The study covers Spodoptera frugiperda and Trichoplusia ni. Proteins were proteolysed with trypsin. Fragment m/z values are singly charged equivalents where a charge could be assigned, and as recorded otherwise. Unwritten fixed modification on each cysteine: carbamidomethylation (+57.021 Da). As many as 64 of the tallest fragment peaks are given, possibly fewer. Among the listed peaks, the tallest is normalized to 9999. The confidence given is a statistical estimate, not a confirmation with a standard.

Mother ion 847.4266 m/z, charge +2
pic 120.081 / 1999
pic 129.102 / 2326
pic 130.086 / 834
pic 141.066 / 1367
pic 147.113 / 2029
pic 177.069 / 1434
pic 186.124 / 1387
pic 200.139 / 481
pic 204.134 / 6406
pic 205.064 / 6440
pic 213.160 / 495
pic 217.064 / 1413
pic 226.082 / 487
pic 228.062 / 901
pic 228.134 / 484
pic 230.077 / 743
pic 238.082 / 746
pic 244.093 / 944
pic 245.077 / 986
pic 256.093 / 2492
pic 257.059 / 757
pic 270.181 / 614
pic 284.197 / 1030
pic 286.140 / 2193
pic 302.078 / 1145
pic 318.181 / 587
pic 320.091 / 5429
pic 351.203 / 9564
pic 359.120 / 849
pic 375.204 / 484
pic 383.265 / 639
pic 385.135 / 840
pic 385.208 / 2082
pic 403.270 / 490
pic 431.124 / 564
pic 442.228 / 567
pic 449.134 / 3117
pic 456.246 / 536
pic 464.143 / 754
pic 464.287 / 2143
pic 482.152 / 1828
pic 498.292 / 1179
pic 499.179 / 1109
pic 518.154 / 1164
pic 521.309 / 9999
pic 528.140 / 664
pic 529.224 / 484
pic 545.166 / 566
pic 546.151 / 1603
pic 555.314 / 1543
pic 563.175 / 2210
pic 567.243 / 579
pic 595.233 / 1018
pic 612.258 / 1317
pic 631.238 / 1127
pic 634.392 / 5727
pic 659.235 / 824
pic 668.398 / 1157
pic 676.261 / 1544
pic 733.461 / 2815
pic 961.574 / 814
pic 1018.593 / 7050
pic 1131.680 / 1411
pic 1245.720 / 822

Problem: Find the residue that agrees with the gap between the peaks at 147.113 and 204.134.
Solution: Measured gap 57.021 versus residue mass 57.021: a match to glycine (G).

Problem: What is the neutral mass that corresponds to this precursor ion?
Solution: In daltons, 1692.839, from (m/z − 1.00728) × 2.

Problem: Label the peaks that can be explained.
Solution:
| m/z | ion |
|---|---|
| 147.113 | y1 |
| 204.134 | y2 |
| 351.203 | y3 |
| 464.287 | y4 |
| 521.309 | y5 |
| 634.392 | y6 |
| 733.461 | y7 |
| 961.574 | y9 |
| 1018.593 | y10 |
| 1131.680 | y11 |
| 1245.720 | y12 |
| 205.064 | b2 |
| 320.091 | b3 |
| 449.134 | b4 |
| 563.175 | b5 |
| 676.261 | b6 |
| 129.102 | y1-H2O |
| 130.086 | y1-NH3 |
| 186.124 | y2-H2O |
| 141.066 | b2-CH4SO |
| 256.093 | b3-CH4SO |
| 302.078 | b3-H2O |
| 385.135 | b4-CH4SO |
| 431.124 | b4-H2O |
| 499.179 | b5-CH4SO |
| 545.166 | b5-H2O |
| 546.151 | b5-NH3 |
| 612.258 | b6-CH4SO |
| 659.235 | b6-NH3 |
| 177.069 | a2 |
| 200.139 | internal NI-CO |
| 213.160 | internal IV |
| 226.082 | internal EN-H2O |
| 228.134 | internal NI |
| 244.093 | internal EN |
| 245.077 | internal DE |
| 270.181 | internal VIG |
| 284.197 | internal IGL |
| 286.140 | internal IGD |
| 318.181 | internal GLF |
| 359.120 | internal DEN |
| 375.204 | internal GLFG |
| 383.265 | internal IVIG |
| 385.208 | internal GDIV |
| 120.081 | immonium F |

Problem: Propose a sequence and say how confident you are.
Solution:
1. M[Oxidation]GDENIGDIVIGLFGK	confident

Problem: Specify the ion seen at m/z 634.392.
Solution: At m/z 634.392: y6, corresponding to the last 6 residues (IGLFGK), charge 1+.

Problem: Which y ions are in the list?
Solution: y1, y2, y3, y4, y5, y6, y7, y9, y10, y11 and y12.

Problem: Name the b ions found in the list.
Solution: b2, b3, b4, b5 and b6.